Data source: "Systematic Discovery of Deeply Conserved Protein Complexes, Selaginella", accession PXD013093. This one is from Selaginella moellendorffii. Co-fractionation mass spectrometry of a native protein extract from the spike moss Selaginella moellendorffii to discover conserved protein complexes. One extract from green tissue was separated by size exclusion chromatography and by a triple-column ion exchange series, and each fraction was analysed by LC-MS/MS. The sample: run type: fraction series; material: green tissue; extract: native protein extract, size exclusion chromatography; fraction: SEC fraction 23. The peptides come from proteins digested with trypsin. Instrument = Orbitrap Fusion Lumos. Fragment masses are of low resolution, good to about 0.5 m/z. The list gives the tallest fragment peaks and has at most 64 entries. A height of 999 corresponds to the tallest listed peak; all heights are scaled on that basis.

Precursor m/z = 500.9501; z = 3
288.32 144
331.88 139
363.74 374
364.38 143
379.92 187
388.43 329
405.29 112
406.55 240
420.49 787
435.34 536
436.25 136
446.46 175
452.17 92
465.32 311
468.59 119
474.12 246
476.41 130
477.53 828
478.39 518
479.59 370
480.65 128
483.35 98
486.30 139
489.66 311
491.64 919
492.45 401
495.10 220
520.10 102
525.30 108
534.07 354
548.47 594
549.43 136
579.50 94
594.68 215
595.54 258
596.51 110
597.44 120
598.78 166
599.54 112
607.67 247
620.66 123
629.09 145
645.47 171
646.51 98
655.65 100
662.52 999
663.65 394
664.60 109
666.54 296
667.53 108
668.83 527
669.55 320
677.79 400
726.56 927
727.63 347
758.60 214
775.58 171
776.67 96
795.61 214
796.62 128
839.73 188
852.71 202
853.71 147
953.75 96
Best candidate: FPRPVELNLM(ox)LR [high, 99%]
Mods: oxidation on M10
Mass error: +0.1 ppm
Intensity explained: 50%
Bonds covered: 8 of 11
Residues the ladder does not order: R3-V5, L11-R12
Peaks accounted for:
y2	288.32
b6²⁺	363.74
y6²⁺	388.43
b7²⁺	420.49
y3	435.34
y3 isotope	436.25
b8²⁺	477.53
b9²⁺	534.07
y4	548.47
y4 isotope	549.43
b5-H2O	579.50
b5	597.44
b10²⁺	607.67
y10²⁺	629.09
y5-NH3	645.47
y5	662.52
y5 isotope	663.65
y11²⁺	677.79
b6	726.56
b6 isotope	727.63
y6	775.58
y6 isotope	776.67
b7	839.73
b8	953.75